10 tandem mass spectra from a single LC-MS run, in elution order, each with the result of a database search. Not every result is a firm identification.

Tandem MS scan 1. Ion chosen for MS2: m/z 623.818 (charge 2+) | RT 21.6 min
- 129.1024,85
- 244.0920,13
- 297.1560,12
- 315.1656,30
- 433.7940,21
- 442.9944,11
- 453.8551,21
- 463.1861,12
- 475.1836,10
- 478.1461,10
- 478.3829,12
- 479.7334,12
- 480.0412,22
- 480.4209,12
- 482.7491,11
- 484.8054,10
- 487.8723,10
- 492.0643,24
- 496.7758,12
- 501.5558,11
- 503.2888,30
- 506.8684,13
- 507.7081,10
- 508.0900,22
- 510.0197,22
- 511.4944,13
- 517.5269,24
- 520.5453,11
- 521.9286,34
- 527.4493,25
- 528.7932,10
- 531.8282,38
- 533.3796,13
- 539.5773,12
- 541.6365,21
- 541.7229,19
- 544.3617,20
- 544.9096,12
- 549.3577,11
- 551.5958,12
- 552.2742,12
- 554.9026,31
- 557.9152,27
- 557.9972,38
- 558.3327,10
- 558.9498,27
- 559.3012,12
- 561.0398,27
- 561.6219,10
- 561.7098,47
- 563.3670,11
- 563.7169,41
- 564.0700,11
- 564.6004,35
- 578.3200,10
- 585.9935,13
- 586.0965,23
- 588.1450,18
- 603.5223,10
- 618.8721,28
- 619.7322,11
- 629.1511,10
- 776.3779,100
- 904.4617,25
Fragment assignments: 129.10 is y1-H2O, 244.09 is b3, 776.38 is y7, 904.46 is y8
First choice: ADGVKPQ[Deamidated]TNSTK, doubtful, 30%; else ADGVKPQTN[Deamidated]STK, doubtful, 15%; else another sequence or form, tentative, 55%
The fragments leave the site open.

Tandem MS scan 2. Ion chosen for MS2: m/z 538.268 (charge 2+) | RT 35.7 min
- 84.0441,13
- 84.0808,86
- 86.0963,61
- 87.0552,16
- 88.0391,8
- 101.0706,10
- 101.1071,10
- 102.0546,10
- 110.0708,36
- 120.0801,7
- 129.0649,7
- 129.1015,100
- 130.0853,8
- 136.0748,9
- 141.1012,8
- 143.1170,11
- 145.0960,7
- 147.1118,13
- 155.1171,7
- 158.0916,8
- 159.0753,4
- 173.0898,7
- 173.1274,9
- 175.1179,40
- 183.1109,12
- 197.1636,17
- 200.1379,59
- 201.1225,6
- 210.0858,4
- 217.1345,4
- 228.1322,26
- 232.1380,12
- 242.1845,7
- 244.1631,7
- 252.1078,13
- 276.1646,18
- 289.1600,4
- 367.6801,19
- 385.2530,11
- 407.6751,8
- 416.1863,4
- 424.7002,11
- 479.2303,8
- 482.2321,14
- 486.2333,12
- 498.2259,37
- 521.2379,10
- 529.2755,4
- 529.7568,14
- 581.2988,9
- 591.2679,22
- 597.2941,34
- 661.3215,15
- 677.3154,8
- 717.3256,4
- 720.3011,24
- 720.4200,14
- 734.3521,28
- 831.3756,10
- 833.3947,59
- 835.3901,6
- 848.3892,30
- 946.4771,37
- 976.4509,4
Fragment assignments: none
First choice: unidentified

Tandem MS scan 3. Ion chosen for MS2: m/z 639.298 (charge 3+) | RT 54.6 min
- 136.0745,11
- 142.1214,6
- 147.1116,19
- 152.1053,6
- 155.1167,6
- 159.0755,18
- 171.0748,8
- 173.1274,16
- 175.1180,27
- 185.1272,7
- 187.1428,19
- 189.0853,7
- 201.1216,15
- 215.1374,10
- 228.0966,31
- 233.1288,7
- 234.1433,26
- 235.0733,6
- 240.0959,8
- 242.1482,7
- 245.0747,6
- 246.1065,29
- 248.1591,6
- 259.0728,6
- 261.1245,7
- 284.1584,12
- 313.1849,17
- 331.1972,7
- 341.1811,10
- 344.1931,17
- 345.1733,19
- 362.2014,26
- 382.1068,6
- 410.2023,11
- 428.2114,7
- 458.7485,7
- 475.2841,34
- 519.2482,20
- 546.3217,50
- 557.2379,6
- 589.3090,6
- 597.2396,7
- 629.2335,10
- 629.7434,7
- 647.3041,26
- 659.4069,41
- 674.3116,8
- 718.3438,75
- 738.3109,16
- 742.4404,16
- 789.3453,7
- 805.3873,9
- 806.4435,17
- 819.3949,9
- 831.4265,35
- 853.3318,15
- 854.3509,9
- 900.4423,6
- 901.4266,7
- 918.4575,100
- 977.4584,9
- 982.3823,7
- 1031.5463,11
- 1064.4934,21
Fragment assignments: 147.11 is y1, 234.14 is y2, 313.18 is int AIQ, 344.19 is y3-H2O, 345.17 is y3-NH3, 362.20 is y3, 382.11 is b3, 458.75 is y8-H2O^2+, 475.28 is y4, 546.32 is y5, 629.23 is b10^2+, 659.41 is y6, 738.31 is b6, 742.44 is y7-CH4SO, 806.44 is y7, 853.33 is b7, 982.38 is b8
First choice: MSM[Dioxidation]KEVDEQM[Oxidation]LAIQSK, tentative, 50%; else M[Dioxidation]SMKEVDEQM[Oxidation]LAIQSK, tentative, 40%
The fragments leave the site open.

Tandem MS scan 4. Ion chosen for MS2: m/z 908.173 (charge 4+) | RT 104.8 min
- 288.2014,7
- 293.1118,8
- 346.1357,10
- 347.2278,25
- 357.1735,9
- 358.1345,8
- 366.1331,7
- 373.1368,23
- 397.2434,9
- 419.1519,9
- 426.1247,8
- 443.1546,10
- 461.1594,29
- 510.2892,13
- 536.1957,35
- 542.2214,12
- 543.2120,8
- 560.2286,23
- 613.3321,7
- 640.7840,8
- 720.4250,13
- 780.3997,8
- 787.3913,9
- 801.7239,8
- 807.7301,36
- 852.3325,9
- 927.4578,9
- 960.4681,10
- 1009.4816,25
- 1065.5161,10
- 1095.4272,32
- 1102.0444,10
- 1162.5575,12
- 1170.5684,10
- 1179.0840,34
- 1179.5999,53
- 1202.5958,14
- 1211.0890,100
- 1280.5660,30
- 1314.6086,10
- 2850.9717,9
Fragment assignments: 293.11 is int YE, 346.14 is b4, 357.17 is int NEI, 373.14 is int ENE, 443.15 is b5-H2O, 461.16 is b5, 536.20 is int YENE, 542.22 is b6-H2O, 543.21 is b6-NH3, 560.23 is b6, 787.39 is y14-NH3^2+, 807.73 is y22^3+, 852.33 is b8, 1095.43 is b10, 1162.56 is y21^2+, 1179.08 is y22-CH4SO^2+, 1202.60 is y22-NH3^2+, 1211.09 is y22^2+
First choice: SGNSDVYENEIPGGQYTNLHFQAHSM[Oxidation]GLGSKFK at M+1, tentative, 55%; else another sequence or form, tentative, 45%

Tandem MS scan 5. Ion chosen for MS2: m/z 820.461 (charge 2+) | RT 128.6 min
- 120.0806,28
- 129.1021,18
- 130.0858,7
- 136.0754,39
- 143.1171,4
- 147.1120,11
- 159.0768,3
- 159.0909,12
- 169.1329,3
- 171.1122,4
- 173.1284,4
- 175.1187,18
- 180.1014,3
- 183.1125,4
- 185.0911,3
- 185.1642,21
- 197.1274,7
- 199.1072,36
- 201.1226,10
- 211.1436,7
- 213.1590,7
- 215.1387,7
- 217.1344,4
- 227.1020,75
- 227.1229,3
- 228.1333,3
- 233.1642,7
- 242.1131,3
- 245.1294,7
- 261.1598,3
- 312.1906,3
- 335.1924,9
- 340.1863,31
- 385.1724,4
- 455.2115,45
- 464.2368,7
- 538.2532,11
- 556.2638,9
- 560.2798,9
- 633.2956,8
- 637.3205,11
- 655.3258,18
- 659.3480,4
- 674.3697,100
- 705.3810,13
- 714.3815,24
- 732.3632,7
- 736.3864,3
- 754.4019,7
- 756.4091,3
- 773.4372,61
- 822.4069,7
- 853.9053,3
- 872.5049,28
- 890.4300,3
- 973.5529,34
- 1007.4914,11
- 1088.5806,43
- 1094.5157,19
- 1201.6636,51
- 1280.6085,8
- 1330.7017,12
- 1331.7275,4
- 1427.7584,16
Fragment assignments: 129.10 is y1-H2O, 130.09 is y1-NH3, 147.11 is y1, 169.13 is int VP-CO, 173.13 is int TV-CO, 183.11 is int TV-H2O, 185.16 is a2, 197.13 is int VP, 199.11 is int PE-CO, 201.12 is int TV, 211.14 is int PL, 213.16 is b2, 227.10 is int PE, 340.19 is int PEL, 455.21 is int PELD, 464.24 is y4, 655.33 is int PELDTV, 674.37 is y6, 705.38 is y13-H2O^2+, 714.38 is y13^2+, 756.41 is y7-NH3, 773.44 is y7, 872.50 is y8, 973.55 is y9, 1088.58 is y10, 1201.66 is y11, 1330.70 is y12, 1427.76 is y13
First choice: LVPELDTVVPLE[Methyl]SSK, doubtful, 30%; else another sequence or form, leaning, 70%

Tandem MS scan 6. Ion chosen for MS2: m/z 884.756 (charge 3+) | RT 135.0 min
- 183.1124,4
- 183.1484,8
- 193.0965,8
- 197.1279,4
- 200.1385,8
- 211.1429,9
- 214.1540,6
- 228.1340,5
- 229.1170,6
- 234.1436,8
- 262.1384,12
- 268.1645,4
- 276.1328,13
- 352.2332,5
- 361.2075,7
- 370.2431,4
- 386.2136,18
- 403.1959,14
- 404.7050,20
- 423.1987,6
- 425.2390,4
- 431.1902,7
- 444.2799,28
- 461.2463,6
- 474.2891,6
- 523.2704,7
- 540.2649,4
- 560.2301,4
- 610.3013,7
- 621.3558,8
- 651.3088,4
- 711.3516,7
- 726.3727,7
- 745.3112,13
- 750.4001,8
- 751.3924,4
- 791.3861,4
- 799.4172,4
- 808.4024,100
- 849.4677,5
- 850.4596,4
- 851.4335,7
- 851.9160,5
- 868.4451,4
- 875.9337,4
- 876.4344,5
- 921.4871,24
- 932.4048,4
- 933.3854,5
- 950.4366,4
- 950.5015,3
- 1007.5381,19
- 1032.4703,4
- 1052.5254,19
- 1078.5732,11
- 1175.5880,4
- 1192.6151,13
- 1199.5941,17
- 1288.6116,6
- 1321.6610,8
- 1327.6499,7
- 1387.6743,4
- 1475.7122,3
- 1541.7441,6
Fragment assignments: 183.15 is int LP-CO, 211.14 is int LP, 214.15 is a2, 229.12 is int VE, 262.14 is y4^2+, 276.13 is int FQ, 352.23 is b3-H2O, 370.24 is b3, 386.21 is y3, 404.71 is y7^2+, 423.20 is int FQF, 461.25 is y8^2+, 523.27 is y4, 610.30 is y5, 711.35 is y6, 808.40 is y7, 851.92 is y14^2+, 921.49 is y8, 932.40 is b8-H2O, 933.39 is b8-NH3, 1032.47 is b9-NH3, 1052.53 is y9, 1199.59 is y10, 1327.65 is y11
First choice: QLKDNTC[Trioxidation]VVEFQFMLPTSHPNR, leaning, 80%; else another sequence or form, doubtful, 20%

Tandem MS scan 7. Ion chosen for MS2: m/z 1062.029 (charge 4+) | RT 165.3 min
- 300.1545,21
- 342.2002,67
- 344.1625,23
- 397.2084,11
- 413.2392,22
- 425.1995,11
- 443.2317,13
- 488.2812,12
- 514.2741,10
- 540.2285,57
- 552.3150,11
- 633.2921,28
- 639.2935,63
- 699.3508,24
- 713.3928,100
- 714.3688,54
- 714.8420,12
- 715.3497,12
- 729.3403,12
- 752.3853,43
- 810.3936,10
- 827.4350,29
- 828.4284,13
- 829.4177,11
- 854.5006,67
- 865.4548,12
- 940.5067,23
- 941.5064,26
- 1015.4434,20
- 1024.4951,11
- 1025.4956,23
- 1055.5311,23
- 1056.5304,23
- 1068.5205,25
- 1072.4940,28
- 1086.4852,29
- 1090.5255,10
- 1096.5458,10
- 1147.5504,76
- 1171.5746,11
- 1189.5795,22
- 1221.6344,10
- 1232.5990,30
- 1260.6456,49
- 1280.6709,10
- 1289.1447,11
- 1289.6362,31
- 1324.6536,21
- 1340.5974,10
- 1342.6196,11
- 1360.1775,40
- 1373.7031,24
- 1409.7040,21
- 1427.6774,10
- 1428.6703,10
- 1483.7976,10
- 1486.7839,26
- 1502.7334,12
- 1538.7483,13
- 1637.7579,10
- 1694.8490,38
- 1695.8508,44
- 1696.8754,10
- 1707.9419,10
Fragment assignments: 300.15 is int IAD, 342.20 is b3, 344.16 is int PM[Oxidation]V, 413.24 is b4, 443.23 is int PM[Oxidation]VV, 488.28 is y4, 713.39 is y6, 729.34 is b7, 828.43 is y7, 941.51 is y8, 1024.50 is y18^2+, 1056.53 is y9, 1072.49 is b10, 1171.57 is b11, 1232.60 is y22^2+, 1289.14 is y23^2+, 1289.64 is y23^2+ iso1, 1324.65 is b26^2+, 1360.18 is y25^2+, 1409.70 is y26^2+, 1427.68 is b14, 1428.67 is b14 iso1, 1483.80 is y13, 1538.75 is b30^2+, 1694.85 is y15, 1695.85 is y15 iso1
First choice: DLIADSNPM[Oxidation]VVANAVAALSEISESHPNSNLLDLN[Deamidated]PQNINK, leaning, 65%; else DLIADSNPM[Oxidation]VVANAVAALSEISESHPNSNLLDLNPQ[Deamidated]NINK, doubtful, 10%; else another sequence or form, doubtful, 25%
The fragments leave the site open.

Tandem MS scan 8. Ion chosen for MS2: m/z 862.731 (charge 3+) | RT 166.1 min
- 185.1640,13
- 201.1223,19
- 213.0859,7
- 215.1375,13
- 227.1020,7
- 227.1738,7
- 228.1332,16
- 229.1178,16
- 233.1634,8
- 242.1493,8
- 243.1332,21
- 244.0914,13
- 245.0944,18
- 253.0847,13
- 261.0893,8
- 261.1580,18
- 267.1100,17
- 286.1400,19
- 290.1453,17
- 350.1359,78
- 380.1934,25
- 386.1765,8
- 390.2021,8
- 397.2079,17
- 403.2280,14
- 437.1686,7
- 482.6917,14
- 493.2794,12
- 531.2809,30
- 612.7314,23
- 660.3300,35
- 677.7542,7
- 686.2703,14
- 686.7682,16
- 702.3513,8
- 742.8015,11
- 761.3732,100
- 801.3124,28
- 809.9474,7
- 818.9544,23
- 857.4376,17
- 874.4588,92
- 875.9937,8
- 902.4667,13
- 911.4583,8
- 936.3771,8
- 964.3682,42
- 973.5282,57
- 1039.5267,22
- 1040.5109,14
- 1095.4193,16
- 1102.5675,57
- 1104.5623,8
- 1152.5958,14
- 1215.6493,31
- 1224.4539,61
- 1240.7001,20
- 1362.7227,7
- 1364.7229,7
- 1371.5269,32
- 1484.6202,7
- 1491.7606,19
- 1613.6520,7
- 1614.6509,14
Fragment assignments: 201.12 is int EV-CO, 215.14 is int LT, 229.12 is int EV, 233.16 is int FL-CO, 242.15 is int QL, 243.13 is int LE, 244.09 is int EN, 261.09 is int ME, 261.16 is int FL, 290.15 is y2, 386.18 is b3, 390.20 is int EFL, 403.23 is y3, 482.69 is b8^2+, 531.28 is y4, 612.73 is b10^2+, 660.33 is y5, 677.75 is b11-NH3^2+, 686.27 is b11^2+, 686.77 is b11^2+ iso1, 742.80 is b12^2+, 761.37 is y6, 801.31 is b7, 857.44 is y7-NH3, 874.46 is y7, 936.38 is a8, 964.37 is b8, 973.53 is y8, 1095.42 is b9, 1102.57 is y9, 1215.65 is y10, 1224.45 is b10, 1362.72 is y11, 1371.53 is b11, 1484.62 is b12, 1491.76 is y12, 1613.65 is b13, 1614.65 is b13 iso1
First choice: NRN[Deamidated]GDENYMEFLEVLTEQLDR, fairly confident, 85%; else N[Deamidated]RNGDENYMEFLEVLTEQLDR, doubtful, 10%
The fragments leave the site open.
Calculated monoisotopic mass: 2585.1704 Da

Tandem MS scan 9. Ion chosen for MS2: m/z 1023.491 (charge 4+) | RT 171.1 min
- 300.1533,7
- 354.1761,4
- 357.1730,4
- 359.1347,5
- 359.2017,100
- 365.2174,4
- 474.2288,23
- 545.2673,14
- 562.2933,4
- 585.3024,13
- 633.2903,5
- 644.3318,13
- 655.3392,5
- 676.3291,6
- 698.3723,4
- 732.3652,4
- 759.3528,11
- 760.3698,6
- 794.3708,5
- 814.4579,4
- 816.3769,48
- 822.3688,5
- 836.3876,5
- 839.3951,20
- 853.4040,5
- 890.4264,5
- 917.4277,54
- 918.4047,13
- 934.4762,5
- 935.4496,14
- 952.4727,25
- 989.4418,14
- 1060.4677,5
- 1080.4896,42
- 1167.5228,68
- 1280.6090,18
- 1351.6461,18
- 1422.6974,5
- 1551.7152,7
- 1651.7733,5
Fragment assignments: none
First choice: unidentified

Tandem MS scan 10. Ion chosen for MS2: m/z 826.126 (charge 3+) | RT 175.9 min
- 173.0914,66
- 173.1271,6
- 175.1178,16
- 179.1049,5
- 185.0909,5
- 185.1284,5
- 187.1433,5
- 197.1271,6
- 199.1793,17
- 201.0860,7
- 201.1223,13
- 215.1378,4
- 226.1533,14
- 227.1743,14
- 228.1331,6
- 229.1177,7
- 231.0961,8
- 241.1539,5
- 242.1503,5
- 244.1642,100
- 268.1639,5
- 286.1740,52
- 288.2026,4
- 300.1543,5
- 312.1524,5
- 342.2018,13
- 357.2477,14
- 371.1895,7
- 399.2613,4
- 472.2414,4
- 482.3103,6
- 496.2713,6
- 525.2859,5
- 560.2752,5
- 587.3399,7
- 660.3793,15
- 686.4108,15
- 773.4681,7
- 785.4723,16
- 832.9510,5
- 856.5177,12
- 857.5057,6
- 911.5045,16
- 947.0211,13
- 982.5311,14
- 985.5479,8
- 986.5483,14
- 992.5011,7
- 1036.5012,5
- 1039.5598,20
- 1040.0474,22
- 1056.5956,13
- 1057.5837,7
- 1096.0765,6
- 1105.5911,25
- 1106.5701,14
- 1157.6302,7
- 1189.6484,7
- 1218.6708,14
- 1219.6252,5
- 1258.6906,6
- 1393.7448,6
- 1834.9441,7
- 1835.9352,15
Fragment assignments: 173.09 is b2, 173.13 is int SL-CO, 185.13 is int AL, 187.14 is int LT-CO, 197.13 is int LT-H2O, 199.18 is int LL-CO, 201.09 is int AE, 201.12 is int SL, 215.14 is int LT, 226.15 is y2-H2O, 227.17 is int LL, 228.13 is int AGV, 231.10 is int TE, 244.16 is y2, 268.16 is b3-H2O, 286.17 is b3, 300.15 is int EAV, 357.25 is y3, 371.19 is int AEAV, 399.26 is b4, 587.34 is y5, 686.41 is y6, 785.47 is y7, 856.52 is y8, 985.55 is y9, 992.50 is b11, 1039.56 is y21^2+, 1056.60 is y10, 1096.08 is y22^2+, 1105.59 is b12, 1157.63 is y11, 1218.67 is b13, 1258.69 is y12
First choice: TALLDAAGVASLLTTAEAVVTEIPK plus a sodium ion in place of a proton (+21.982 Da), site not determined, fairly confident, 90%

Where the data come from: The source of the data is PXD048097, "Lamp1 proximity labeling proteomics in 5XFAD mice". The biological material was derived from Mus musculus. Recorded for this sample: treatment: proximity labeling with Lamp1 bait. Protein cleavage by trypsin. MS instrument: Q Exactive | fragmentation: HCD.